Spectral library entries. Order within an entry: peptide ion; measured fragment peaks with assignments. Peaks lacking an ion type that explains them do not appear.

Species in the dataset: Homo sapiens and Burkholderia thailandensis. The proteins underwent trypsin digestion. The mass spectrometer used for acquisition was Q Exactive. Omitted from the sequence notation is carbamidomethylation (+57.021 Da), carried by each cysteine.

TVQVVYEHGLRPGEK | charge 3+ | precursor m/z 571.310
101.071 17 imm(Q)
110.072 7 imm(H)
129.102 7 y1-H2O
130.087 2 y1-NH3
136.076 8 imm(Y)
147.113 2 y1
171.150 3 internal-VV-CO
173.129 100 a2
183.113 6 b2-H2O
199.144 2 internal-VV
200.139 10 internal-VQ-CO
201.123 22 b2
228.134 11 internal-VQ
235.144 2 internal-VY-CO
263.139 1 internal-VY
293.112 2 internal-YE
327.202 5 internal-VQV
329.182 8 b3
428.250 2 b4
430.229 9 y4
447.251 11 y8²⁺
502.767 2 y9-H2O²⁺
503.269 2 y9-H2O²⁺ M+1
511.774 4 y9²⁺
586.334 3 y5
593.304 16 y10²⁺
633.830 1 y11-H2O²⁺
642.838 21 y11²⁺
692.371 20 y12²⁺
692.873 20 y12²⁺ M+1
699.418 2 y6
747.396 13 y13-H2O²⁺
747.892 40 y13-NH3²⁺
893.496 11 y8
1022.539 6 y9
1185.602 6 y10
1284.668 4 y11
Match confidence: firm, 99%

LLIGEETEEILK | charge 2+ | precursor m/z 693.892
102.055 2 imm(E)
130.087 3 y1-NH3
143.118 2 internal-IG-CO
147.113 8 y1
171.113 9 internal-IG
187.071 4 internal-GE
199.181 100 a2
213.087 2 internal-ET-H2O
227.175 90 b2
231.098 2 internal-ET
241.081 2 internal-EE-H2O
242.185 1 y2-H2O
259.093 3 internal-EE
260.197 7 y2
284.197 3 internal-LIG
300.155 7 internal-IGE
316.112 4 internal-GEE
340.260 3 b3
342.130 2 internal-EET-H2O
360.140 2 internal-EET
372.178 1 internal-EEI
373.281 6 y3
397.281 2 b4
413.241 3 internal-LIGE
429.199 3 internal-IGEE
473.226 3 internal-TEEI
489.183 2 internal-EETE
502.324 8 y4
580.805 10 y10²⁺
631.369 5 y5
637.353 2 y11²⁺
732.415 13 y6
843.449 3 y7-H2O
861.458 16 y7
972.485 2 y8-H2O
990.501 14 y8
996.497 1 b9-H2O
1014.502 3 b9
1029.510 5 y9-H2O
1047.521 86 y9
1142.590 1 y10-H2O
1160.606 50 y10
Match confidence: firm, 99%